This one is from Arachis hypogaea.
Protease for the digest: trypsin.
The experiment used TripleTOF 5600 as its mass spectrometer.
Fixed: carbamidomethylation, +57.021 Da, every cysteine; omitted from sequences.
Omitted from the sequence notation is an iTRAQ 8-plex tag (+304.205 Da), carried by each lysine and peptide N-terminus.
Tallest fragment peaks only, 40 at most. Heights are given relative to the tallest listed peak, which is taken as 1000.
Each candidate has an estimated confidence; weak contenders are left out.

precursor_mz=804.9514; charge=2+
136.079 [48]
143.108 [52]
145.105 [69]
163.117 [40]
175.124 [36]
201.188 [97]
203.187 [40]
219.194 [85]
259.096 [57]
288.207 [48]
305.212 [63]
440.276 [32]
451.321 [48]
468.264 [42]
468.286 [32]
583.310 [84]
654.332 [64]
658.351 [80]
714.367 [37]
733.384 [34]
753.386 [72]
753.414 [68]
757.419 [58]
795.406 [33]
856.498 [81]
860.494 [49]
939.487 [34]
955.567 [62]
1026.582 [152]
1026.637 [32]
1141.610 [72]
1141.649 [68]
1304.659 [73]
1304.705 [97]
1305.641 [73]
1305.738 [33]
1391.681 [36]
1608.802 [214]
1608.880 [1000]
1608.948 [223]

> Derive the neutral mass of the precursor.
In daltons, 1607.888, from (m/z − 1.00728) × 2.

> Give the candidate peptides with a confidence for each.
YDAVVVGAGGAGLR [secure]

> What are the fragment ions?
y2 288.207
intact tag 305.212
a1 440.276
b2 583.310
b3 654.332
y8 658.351
b4 753.414
y9 757.419
y10 856.498
y11 955.567
y13 1141.649

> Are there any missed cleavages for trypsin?
None present.